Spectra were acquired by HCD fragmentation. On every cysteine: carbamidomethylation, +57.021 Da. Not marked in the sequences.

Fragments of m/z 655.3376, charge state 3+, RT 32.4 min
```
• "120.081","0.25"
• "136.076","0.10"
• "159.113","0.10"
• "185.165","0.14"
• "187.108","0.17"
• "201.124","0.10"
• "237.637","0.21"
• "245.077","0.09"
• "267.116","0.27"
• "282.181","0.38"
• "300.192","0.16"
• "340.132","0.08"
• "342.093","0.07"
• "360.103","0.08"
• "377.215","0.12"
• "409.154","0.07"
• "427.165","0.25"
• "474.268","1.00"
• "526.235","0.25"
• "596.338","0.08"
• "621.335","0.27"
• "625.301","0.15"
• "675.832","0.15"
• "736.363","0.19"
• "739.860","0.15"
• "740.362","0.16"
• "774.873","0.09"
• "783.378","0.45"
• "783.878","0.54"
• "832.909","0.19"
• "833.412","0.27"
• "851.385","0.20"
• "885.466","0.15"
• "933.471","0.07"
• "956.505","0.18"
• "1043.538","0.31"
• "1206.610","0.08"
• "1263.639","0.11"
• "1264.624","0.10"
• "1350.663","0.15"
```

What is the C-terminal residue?
K = lysine.

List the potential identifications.
1. VSLVSGASGYSATSTSSFKK (99%)

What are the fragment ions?
imm F (120.081), imm Y (136.076), a2 (159.113), b2 (187.108), int. SL (201.124), b3-H2O (282.181), b3 (300.192), y5 (596.338), y13^2+ (675.832), y15^2+ (739.860), y15^2+ iso1 (740.362), y16-NH3^2+ (774.873), y16^2+ (783.378), y16^2+ iso1 (783.878), y17^2+ (832.909), y17^2+ iso1 (833.412), y8 (885.466), y9 (956.505), y10 (1043.538), y11 (1206.610), y12 (1263.639), y13 (1350.663)